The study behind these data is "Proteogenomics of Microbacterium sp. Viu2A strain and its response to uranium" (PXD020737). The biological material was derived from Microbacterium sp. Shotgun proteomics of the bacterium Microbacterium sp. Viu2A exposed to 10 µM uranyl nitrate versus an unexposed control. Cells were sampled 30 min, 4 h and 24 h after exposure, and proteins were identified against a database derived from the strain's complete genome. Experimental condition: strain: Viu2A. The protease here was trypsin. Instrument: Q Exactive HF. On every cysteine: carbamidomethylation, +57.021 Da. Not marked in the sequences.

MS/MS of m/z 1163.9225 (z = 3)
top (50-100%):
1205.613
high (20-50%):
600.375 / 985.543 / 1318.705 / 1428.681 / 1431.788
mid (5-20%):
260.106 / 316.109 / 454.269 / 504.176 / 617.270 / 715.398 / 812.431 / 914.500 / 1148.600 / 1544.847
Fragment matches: 600.375 -> y5+ | 715.398 -> y6+ | 914.500 -> y8+ | 985.543 -> y9+ | 1148.600 -> y10+ | 1205.613 -> y11+ | 1318.705 -> y12+ | 1431.788 -> y13+ | 1544.847 -> y14+ | 260.106 -> b2+ | 504.176 -> b4+ | 617.270 -> b5+ | 1428.681 -> b13+ | 454.269 -> int. PDKL
Candidate: CVEDLKNGQVDAVTTDEAILIGYAAQDPDKLK [90%]
Modified residues: only the fixed ones | Molecular formula: C150H245N39O54S | Theoretical neutral mass: 3488.7345 Da | Bonds covered: 13 of 31 | Observed mass: 3488.746 Da